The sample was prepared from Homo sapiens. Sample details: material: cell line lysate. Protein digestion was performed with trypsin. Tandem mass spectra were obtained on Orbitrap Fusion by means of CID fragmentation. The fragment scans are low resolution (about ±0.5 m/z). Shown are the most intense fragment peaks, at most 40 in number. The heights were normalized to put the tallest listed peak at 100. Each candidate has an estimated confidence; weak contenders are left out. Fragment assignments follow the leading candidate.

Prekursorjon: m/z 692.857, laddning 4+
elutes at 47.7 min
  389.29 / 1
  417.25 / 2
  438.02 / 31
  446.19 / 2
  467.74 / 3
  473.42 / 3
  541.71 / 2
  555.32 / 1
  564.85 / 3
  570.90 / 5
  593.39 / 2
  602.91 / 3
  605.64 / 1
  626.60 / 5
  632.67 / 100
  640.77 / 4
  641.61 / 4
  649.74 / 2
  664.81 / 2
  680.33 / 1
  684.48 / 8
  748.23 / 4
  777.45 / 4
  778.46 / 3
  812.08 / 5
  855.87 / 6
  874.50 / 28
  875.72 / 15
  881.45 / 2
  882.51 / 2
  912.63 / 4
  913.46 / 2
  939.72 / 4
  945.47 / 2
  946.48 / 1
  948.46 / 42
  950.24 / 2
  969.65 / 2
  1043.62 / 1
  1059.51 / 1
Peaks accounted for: 777.45 y7, 874.50 y8 +P, 438.02 y8^2+, 945.47 y9 +A, 473.42 y9^2+, 640.77 b9^2+, 748.23 b11^2+ +VD, 812.08 b12^2+ +Q, 912.63 b14^2+ +SN, 948.46 b15^2+ +A, 564.85 y11-H2O^2+, 946.48 y9 M+1
Matches:
1. (+229.16)-VRPFSMFDAVDQSNAPPSFGTLR [near certain, 99%]
Monoisotopic mass: 2767.3955 Da
Intensity explained: 42%
Bond coverage: 6 of 22
Protein match: Apoptosis-stimulating of p53 protein 2 (TP53BP2, Q13625)
Protein positions: 454-476
Measured neutral mass: 2767.399 Da
Order not shown by the fragments: V1-A9, V10-D11, S13-N14, P17-R23